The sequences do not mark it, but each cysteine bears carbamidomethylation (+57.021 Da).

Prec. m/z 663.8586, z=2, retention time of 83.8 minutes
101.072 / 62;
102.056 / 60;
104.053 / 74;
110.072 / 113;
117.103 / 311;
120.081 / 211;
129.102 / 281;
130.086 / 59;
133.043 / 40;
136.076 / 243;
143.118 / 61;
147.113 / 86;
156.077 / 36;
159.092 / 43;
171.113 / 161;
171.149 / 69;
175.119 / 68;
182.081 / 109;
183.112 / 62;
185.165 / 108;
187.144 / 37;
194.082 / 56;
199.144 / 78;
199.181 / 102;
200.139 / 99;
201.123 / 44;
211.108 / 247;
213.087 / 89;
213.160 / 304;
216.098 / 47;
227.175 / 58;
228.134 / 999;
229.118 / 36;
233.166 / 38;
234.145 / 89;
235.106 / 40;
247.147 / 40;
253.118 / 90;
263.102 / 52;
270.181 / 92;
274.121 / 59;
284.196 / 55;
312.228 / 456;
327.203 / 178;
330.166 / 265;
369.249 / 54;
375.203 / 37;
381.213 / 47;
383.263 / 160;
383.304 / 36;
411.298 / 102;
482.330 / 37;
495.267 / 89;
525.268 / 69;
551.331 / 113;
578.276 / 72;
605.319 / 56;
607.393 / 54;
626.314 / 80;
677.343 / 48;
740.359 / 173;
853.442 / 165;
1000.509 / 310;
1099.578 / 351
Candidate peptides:
1. VQVFLNTGSFSK	very high, 99%
Elemental formula: C61H95N15O18; Precursor error: +3.5 ppm; Share of listed intensity explained: 47%; Bond coverage: 9 of 11; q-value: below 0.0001; Organism: Nematostella vectensis; Neutral mass: 1325.703 Da; Residues whose order the peaks leave open: V1-Q2, G8-S9
Peak assignments:
101.072 / 62 "immonium Q";
102.056 / 60 "n/a";
104.053 / 74 "n/a";
110.072 / 113 "n/a";
117.103 / 311 "n/a";
120.081 / 211 "immonium F";
129.102 / 281 "y1-H2O";
130.086 / 59 "y1-NH3";
133.043 / 40 "n/a";
136.076 / 243 "n/a";
143.118 / 61 "n/a";
147.113 / 86 "y1";
156.077 / 36 "n/a";
159.092 / 43 "n/a";
171.113 / 161 "n/a";
171.149 / 69 "n/a";
175.119 / 68 "n/a";
182.081 / 109 "n/a";
183.112 / 62 "n/a";
185.165 / 108 "n/a";
187.144 / 37 "n/a";
194.082 / 56 "n/a";
199.144 / 78 "n/a";
199.181 / 102 "n/a";
200.139 / 99 "a2";
201.123 / 44 "n/a";
211.108 / 247 "b2-NH3";
213.087 / 89 "n/a";
213.160 / 304 "n/a";
216.098 / 47 "int(NT)";
227.175 / 58 "n/a";
228.134 / 999 "b2";
229.118 / 36 "n/a";
233.166 / 38 "n/a";
234.145 / 89 "y2";
235.106 / 40 "int(SF)";
247.147 / 40 "int(VF)";
253.118 / 90 "n/a";
263.102 / 52 "n/a";
270.181 / 92 "n/a";
274.121 / 59 "n/a";
284.196 / 55 "n/a";
312.228 / 456 "n/a";
327.203 / 178 "b3";
330.166 / 265 "n/a";
369.249 / 54 "n/a";
375.203 / 37 "int(QVF)";
381.213 / 47 "y3";
383.263 / 160 "n/a";
383.304 / 36 "n/a";
411.298 / 102 "n/a";
482.330 / 37 "n/a";
495.267 / 89 "n/a";
525.268 / 69 "y5";
551.331 / 113 "n/a";
578.276 / 72 "n/a";
605.319 / 56 "y11-H2O++";
607.393 / 54 "n/a";
626.314 / 80 "y6";
677.343 / 48 "n/a";
740.359 / 173 "y7";
853.442 / 165 "y8";
1000.509 / 310 "y9";
1099.578 / 351 "y10"

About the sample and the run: Sample species: Nematostella vectensis. Digest: trypsin. Instrument: Q Exactive (fragmentation by HCD).